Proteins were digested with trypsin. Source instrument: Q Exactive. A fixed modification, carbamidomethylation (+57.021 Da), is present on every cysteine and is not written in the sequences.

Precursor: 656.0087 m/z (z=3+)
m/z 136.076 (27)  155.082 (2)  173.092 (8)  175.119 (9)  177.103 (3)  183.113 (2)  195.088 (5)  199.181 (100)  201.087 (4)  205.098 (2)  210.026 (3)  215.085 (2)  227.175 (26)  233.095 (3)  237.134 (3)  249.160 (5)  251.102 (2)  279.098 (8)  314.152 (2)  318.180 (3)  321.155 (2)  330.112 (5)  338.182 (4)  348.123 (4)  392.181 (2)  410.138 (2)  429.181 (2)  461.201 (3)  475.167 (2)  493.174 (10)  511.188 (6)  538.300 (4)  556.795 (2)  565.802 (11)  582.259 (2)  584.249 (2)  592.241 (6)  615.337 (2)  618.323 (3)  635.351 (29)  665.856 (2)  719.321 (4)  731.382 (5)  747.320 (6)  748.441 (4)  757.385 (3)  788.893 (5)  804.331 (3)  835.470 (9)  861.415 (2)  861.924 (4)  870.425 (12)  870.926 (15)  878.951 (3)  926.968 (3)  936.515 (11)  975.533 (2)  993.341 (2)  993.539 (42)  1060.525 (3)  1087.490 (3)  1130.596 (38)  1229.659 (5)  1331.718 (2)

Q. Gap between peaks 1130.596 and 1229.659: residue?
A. The distance between the peaks is 99.063, which fits the residue mass of valine (V), 99.068.

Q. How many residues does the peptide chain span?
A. Peptide length = 17 residues.

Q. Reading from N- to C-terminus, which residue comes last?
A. R (arginine).

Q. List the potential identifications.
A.
1. LLYDMTVHGTSLPSIYR | 99%

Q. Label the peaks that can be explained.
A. {"imm(Y)": 136.076, "y1": 175.119, "int. HG": 195.088, "a2": 199.181, "int. MT-H2O": 215.085, "b2": 227.175, "int. MT": 233.095, "int. VH": 237.134, "int. YD-CO": 251.102, "int. YD": 279.098, "y5++": 318.180, "y2-NH3": 321.155, "int. DMT-H2O": 330.112, "y2": 338.182, "int. DMT": 348.123, "int. LYD": 392.181, "int. YDM": 410.138, "int. YDMT": 511.188, "y4": 538.300, "y10-H2O++": 556.795, "y10++": 565.802, "y11++": 615.337, "y5-NH3": 618.323, "y5": 635.351, "y12++": 665.856, "y13++": 731.382, "y6": 748.441, "y14++": 788.893, "y7": 835.470, "y15-H2O++": 861.415, "y15-H2O++ 13C": 861.924, "y15++": 870.425, "y15++ 13C": 870.926, "y16++": 926.968, "y8": 936.515, "y9-H2O": 975.533, "y9": 993.539, "y10": 1130.596, "y11": 1229.659}

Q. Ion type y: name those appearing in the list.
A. y1, y2, y4, y5, y6, y7, y8, y9, y10, y11, y12, y13, y14, y15 and y16.